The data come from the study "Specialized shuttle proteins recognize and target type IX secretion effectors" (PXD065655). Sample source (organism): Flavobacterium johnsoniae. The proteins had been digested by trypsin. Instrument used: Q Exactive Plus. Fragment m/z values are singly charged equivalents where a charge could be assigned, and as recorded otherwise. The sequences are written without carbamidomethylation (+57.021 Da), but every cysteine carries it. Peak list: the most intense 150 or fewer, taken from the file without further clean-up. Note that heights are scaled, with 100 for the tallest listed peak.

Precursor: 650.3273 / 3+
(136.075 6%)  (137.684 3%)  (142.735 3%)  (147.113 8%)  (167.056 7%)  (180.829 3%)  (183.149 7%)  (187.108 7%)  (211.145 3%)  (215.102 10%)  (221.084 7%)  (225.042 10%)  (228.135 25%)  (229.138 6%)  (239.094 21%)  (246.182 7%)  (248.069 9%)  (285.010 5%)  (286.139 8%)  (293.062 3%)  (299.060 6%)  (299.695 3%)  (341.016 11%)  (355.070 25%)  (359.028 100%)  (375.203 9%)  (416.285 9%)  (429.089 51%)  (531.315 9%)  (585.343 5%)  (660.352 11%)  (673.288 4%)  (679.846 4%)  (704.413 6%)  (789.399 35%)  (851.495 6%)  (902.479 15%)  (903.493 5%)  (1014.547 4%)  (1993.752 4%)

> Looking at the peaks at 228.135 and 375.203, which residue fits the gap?
The distance between the peaks is 147.068, which fits the residue mass of phenylalanine (F), 147.068.

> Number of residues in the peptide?
A total of 17 residues.

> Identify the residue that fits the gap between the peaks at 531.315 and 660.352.
Peak-to-peak difference 129.037; matches glutamate (E), residue mass 129.043.

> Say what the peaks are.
[(147.113, "y1"), (246.182, "y2"), (416.285, "y4"), (531.315, "y5"), (660.352, "y6"), (789.399, "y7"), (902.479, "y8"), (228.135, "b2"), (375.203, "b3"), (585.343, "b5"), (286.139, "internal N(deam)GI"), (229.138, "b2 isotope")]

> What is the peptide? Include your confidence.
LNFPISCSQIEEN(deam)GIVK (prob. 0.99)

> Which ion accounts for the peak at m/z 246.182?
The ion at m/z 246.182 is y2, corresponding to the last 2 residues (VK), charge 1+.

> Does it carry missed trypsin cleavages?
Missed cleavages: none.

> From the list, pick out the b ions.
b2, b3 and b5.